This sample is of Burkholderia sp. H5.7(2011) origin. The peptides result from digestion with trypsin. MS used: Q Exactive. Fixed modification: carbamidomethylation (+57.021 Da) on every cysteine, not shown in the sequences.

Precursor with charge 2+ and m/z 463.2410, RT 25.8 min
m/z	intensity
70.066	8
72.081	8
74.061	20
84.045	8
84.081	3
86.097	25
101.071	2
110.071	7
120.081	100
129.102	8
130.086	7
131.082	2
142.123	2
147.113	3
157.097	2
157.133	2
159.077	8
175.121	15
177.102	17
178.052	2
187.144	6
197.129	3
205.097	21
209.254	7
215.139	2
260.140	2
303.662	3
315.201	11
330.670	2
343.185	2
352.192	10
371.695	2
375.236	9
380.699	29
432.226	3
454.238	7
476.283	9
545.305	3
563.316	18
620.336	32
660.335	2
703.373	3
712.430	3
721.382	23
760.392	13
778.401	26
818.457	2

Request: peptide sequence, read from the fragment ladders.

The precursor ion at m/z 463.2410 carries charge 2+, so its neutral mass is 924.467 Da.

Series: y; read from: C-terminus; start: water plus a proton (19.018):
y1 175.121: +156.103 = R
y3 375.236: +200.115 = a gap that fits L/I + S, or T + V (order open)
y4 476.283: +101.047 = T
y5 563.316: +87.033 = S
y6 620.336: +57.020 = G
y7 721.382: +101.046 = T
y8 778.401: +57.019 = G
End of the y ladder to MH+: 147.07 = F

Together the steps give FGTGST(200.115 Da)R, with each open stretch written as its mass.

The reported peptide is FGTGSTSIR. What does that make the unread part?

200.115 = SI (calculated 200.116)
Calculated mass 924.466 Da; observed 924.467 Da.

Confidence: 99%
Peak assignments:
y1+ 175.12
y3+ 375.24
y4+ 476.28
y5+ 563.32
y6+ 620.34
y7+ 721.38
y8+ 778.40
b2+ 205.10
y5-H2O+ 545.31
y7-H2O+ 703.37
y7-H2O++ 352.19
y8-H2O+ 760.39
y8-H2O++ 380.70
a2+ 177.10
precursor-H2O++ 454.24
internal-GT-CO 131.08
internal-GT 159.08
imm(T) 74.06
imm(L/I) 86.10
imm(F) 120.08